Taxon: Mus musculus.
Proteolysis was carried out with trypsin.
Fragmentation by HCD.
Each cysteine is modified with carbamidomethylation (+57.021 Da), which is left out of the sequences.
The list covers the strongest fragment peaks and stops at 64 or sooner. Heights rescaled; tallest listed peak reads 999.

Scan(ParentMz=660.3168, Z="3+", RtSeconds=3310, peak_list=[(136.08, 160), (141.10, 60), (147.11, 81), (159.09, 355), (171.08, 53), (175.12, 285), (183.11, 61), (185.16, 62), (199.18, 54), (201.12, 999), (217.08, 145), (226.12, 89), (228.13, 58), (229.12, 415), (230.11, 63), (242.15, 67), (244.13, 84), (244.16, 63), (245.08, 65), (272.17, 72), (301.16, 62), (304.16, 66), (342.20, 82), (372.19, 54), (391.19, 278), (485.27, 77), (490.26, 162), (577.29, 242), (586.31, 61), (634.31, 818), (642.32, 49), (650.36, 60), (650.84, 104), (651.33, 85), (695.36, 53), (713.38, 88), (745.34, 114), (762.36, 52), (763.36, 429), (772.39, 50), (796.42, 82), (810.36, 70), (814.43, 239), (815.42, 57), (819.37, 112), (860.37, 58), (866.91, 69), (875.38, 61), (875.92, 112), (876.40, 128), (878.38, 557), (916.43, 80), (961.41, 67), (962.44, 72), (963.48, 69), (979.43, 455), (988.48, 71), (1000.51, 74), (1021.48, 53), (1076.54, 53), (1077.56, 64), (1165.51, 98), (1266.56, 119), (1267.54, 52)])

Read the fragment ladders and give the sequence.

Precursor neutral mass is 1977.929 Da (m/z 660.3168, charge state 3+).

From a start of water plus a proton (19.018), the y ions read from the C-terminal end:
y1 175.12: +156.10 = R
y2 304.16: +129.04 = E
y3 391.19: +87.03 = S
y4 490.26: +99.07 = V
y5 577.29: +87.03 = S
y6 634.31: +57.02 = G
y7 763.36: +129.05 = E
y8 878.38: +115.02 = D
y9 979.43: +101.05 = T
y10 1165.51: +186.08 = W
y11 1266.56: +101.05 = T
Step from the final y ion to the whole peptide (MH+): 712.38 = residues left unassigned

Start at 1.007 (a proton) and follow the b series from the N-terminus:
b2 229.12: +228.11 = tentatively D + L/I, or E + V, or M + P, order unknown
b3 342.20: +113.08 = L/I
b(n) 713.38: +371.18 = residues left unassigned
b(n) 814.43: +101.05 = T
b(n) 1000.51: +186.08 = W

These singly charged ions give only part of the sequence: (228.11 Da)L(371.18 Da)TWTDEGSVSER. Read L as L or I.

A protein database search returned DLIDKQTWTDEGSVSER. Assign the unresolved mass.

- DL: calculated 228.111, observed 228.11
- DKQ: calculated 371.180, observed 371.18
The whole peptide comes to 1977.928 Da, against 1977.929 measured.

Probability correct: 99%
Fragment matches: 159.09 (W immonium); 175.12 (y1); 201.12 (a2); 217.08 (int TD); 229.12 (b2); 230.11 (int QT); 244.13 (int DK); 245.08 (int DE); 304.16 (y2); 342.20 (b3); 372.19 (int DKQ); 391.19 (y3); 490.26 (y4); 577.29 (y5); 634.31 (y6); 713.38 (b6); 745.34 (b13(2+)); 763.36 (y7); 796.42 (b7-H2O); 810.36 (y14-H2O(2+)); 814.43 (b7); 819.37 (y14(2+)); 860.37 (y8-H2O); 866.91 (y15-H2O(2+)); 875.92 (y15(2+)); 878.38 (y8); 979.43 (y9); 1000.51 (b8); 1165.51 (y10); 1266.56 (y11)